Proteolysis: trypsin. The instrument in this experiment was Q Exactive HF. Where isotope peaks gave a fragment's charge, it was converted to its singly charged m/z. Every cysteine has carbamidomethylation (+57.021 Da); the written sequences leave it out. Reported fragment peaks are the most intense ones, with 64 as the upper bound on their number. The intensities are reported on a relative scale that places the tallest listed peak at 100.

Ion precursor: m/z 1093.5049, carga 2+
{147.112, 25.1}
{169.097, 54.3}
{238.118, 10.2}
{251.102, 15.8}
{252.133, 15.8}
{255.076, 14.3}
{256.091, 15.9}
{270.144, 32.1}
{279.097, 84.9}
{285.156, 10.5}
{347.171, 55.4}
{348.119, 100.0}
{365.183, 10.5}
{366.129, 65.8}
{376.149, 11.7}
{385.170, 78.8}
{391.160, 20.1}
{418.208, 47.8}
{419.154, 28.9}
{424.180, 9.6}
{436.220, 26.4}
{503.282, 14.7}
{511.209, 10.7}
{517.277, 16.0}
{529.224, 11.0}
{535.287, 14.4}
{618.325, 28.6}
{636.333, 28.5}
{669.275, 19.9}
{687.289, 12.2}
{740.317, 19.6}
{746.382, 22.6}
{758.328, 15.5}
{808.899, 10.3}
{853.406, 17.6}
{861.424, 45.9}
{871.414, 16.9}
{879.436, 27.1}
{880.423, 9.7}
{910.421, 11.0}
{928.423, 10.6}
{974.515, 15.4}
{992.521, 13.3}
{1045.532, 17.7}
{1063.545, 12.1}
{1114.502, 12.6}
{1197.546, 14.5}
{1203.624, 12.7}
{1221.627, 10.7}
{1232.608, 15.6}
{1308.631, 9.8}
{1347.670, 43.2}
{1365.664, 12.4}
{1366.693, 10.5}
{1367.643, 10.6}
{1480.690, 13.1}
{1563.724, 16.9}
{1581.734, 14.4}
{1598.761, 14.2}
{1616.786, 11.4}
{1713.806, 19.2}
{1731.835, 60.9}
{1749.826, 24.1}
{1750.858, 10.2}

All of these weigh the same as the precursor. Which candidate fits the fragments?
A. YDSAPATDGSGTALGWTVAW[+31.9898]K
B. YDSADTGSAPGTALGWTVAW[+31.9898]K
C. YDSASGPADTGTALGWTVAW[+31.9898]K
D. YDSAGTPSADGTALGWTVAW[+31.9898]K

Best fit: A
How many b and y ions does each candidate match? 15 for A, 12 for B, 12 for C and 12 for D.

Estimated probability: 90%
Peak annotations: 147.11: y(1) | 169.10: internal-AP | 251.10: a(2) | 252.13: internal-PAT-H2O | 270.14: internal-PAT | 279.10: b(2) | 347.17: y(2)-H2O | 348.12: b(3)-H2O | 365.18: y(2) | 366.13: b(3) | 385.17: internal-PATD | 418.21: y(3)-H2O | 419.15: b(4)-H2O | 436.22: y(3) | 517.28: y(4)-H2O | 529.22: internal-PATDGS | 535.29: y(4) | 618.33: y(5)-H2O | 636.33: y(5) | 861.42: y(7)-H2O | 879.44: y(7) | 974.52: y(8)-H2O | 992.52: y(8) | 1045.53: y(9)-H2O | 1063.55: y(9) | 1203.62: y(11)-H2O | 1221.63: y(11) | 1347.67: y(13)-H2O | 1365.66: y(13) | 1480.69: y(14) | 1563.72: y(15)-H2O | 1581.73: y(15) | 1731.84: y(17)-H2O | 1749.83: y(17)